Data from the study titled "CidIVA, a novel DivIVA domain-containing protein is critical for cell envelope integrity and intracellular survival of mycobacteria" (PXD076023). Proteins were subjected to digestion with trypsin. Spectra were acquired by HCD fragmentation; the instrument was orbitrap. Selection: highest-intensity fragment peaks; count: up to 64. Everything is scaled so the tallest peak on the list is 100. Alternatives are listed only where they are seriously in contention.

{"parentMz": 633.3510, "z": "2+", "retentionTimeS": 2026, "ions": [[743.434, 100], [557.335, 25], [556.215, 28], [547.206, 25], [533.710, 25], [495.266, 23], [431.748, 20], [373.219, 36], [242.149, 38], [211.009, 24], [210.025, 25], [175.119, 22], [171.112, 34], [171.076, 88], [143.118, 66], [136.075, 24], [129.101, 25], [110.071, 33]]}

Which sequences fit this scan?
{"GLASGHSVAIPTR": "secure, 99%"}

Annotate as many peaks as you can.
110.071 H immonium
143.118 a(2)
171.112 b(2)
175.119 y(1)
242.149 b(3)
373.219 y(3)
431.748 y(8)-H2O++
557.335 y(5)
743.434 y(7)

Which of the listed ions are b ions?
b2 and b3.

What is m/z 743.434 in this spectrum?
The ion y(7) gives the peak at m/z 743.434; it corresponds to the last 7 residues (SVAIPTR), charge 1+.